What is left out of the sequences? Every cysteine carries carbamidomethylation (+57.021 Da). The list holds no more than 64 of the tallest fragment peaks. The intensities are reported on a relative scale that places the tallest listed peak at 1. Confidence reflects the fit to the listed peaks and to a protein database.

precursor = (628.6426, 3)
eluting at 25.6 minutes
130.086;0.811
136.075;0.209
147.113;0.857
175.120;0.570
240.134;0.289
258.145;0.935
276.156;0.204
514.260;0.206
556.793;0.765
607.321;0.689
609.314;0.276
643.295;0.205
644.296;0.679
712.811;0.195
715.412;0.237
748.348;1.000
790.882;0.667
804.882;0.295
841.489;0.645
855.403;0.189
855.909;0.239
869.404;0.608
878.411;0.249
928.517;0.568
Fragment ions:
ion	m/z
y1 +K	147.113
y2 +E	276.156
y9^2+	556.793
b4	514.260
b5 +E	643.295
b10^2+	644.296
b11^2+ +H	712.811
b12^2+ +A	748.348
b13^2+ +L	804.882
b14^2+ +E	869.404
y1-NH3	130.086
y2-H2O	258.145
y13-H2O^2+	790.882
Assignment: ERLDEEEETRHALEK [99%]
Modified residues: none; Formula: C77H126N24O31; Precursor mass error: +2.1 ppm; Share of listed intensity explained: 64%; Cleavages seen: 8 of 14; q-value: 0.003; Neutral mass: 1882.906 Da

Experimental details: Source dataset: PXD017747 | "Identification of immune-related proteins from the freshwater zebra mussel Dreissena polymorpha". Species: Dreissena polymorpha. For digestion, trypsin was used. Acquisition was done on Q Exactive HF.